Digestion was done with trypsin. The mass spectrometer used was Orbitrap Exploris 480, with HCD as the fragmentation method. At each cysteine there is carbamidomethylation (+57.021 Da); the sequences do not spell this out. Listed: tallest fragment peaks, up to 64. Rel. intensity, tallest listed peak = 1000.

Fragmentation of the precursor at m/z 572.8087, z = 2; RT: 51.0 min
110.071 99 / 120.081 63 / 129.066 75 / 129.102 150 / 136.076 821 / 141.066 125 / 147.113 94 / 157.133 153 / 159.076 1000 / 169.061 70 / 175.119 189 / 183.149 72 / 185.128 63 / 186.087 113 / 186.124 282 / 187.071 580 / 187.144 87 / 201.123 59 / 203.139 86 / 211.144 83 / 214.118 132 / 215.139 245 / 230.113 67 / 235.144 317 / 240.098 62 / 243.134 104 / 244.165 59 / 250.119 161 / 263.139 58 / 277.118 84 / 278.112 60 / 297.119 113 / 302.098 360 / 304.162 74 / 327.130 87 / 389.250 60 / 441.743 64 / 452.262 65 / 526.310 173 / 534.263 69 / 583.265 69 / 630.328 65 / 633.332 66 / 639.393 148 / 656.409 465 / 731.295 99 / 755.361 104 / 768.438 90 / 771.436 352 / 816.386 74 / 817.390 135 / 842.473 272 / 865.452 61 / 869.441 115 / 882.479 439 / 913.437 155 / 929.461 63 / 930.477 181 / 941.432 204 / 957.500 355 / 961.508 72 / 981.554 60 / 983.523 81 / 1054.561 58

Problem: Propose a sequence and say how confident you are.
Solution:
1. YVNELHLTR - very high

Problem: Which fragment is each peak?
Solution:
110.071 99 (imm. H) / 120.081 63 (n/a) / 129.066 75 (n/a) / 129.102 150 (n/a) / 136.076 821 (imm. Y) / 141.066 125 (n/a) / 147.113 94 (n/a) / 157.133 153 (n/a) / 159.076 1000 (n/a) / 169.061 70 (n/a) / 175.119 189 (y1) / 183.149 72 (n/a) / 185.128 63 (n/a) / 186.087 113 (n/a) / 186.124 282 (n/a) / 187.071 580 (n/a) / 187.144 87 (n/a) / 201.123 59 (n/a) / 203.139 86 (n/a) / 211.144 83 (n/a) / 214.118 132 (n/a) / 215.139 245 (n/a) / 230.113 67 (n/a) / 235.144 317 (a2) / 240.098 62 (n/a) / 243.134 104 (n/a) / 244.165 59 (n/a) / 250.119 161 (n/a) / 263.139 58 (b2) / 277.118 84 (n/a) / 278.112 60 (n/a) / 297.119 113 (n/a) / 302.098 360 (n/a) / 304.162 74 (n/a) / 327.130 87 (n/a) / 389.250 60 (y3) / 441.743 64 (y7^2) / 452.262 65 (n/a) / 526.310 173 (y4) / 534.263 69 (n/a) / 583.265 69 (n/a) / 630.328 65 (n/a) / 633.332 66 (n/a) / 639.393 148 (y5) / 656.409 465 (n/a) / 731.295 99 (n/a) / 755.361 104 (n/a) / 768.438 90 (y6) / 771.436 352 (n/a) / 816.386 74 (n/a) / 817.390 135 (n/a) / 842.473 272 (n/a) / 865.452 61 (y7-NH3) / 869.441 115 (n/a) / 882.479 439 (y7) / 913.437 155 (n/a) / 929.461 63 (n/a) / 930.477 181 (n/a) / 941.432 204 (n/a) / 957.500 355 (n/a) / 961.508 72 (n/a) / 981.554 60 (y8) / 983.523 81 (n/a) / 1054.561 58 (n/a)

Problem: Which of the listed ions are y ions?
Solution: y1, y3, y4, y5, y6, y7 and y8.